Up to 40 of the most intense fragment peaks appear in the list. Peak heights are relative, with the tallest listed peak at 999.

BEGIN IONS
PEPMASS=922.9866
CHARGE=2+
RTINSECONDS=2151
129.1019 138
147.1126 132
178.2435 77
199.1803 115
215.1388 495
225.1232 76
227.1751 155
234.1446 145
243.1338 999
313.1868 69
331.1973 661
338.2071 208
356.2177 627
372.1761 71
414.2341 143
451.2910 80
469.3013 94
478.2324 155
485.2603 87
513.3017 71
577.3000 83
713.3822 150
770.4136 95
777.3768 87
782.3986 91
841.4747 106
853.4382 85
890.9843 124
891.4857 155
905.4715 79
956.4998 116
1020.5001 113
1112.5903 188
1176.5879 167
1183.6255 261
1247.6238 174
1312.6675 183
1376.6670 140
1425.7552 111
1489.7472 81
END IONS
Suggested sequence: ELLLEAGVDKAEVM[Oxidation]PSK, probability 0.99
Chemical formula: C80H137N19O28S | Theoretical neutral mass: 1843.9601 Da | Bonds covered: 13 of 16
What each peak is: y_1-H2O (129.1019); y_1 (147.1126); int LL-CO (199.1803); a_2 (215.1388); b_2-H2O (225.1232); int LL (227.1751); y_2 (234.1446); b_2 (243.1338); y_3-H2O (313.1868); y_3 (331.1973); b_3-H2O (338.2071); b_3 (356.2177); y_4-CH4SO (414.2341); b_4-H2O (451.2910); b_4 (469.3013); y_4 (478.2324); y_5-CH4SO (513.3017); y_5 (577.3000); y_7-CH4SO (713.3822); y_7 (777.3768); y_8-CH4SO (841.4747); precursor-CH4SO^2 (890.9843); precursor-CH4SO^2+i (891.4857); y_8 (905.4715); y_9-CH4SO (956.4998); y_9 (1020.5001); y_11-CH4SO (1112.5903); y_11 (1176.5879); y_12-CH4SO (1183.6255); y_12 (1247.6238); y_13-CH4SO (1312.6675); y_13 (1376.6670); y_14-CH4SO (1425.7552); y_14 (1489.7472)

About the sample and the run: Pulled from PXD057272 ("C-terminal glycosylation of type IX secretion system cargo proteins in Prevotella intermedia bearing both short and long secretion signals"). Sample origin: Prevotella intermedia ATCC 25611 = DSM 20706. Sample conditions: strain: ATCC 25611; medium: brain-heart infusion and tryptic soy broth with hemin, vitamin K and cysteine; time: 24 h growth. The digest was prepared with trypsin. Instrument = Orbitrap Fusion Lumos.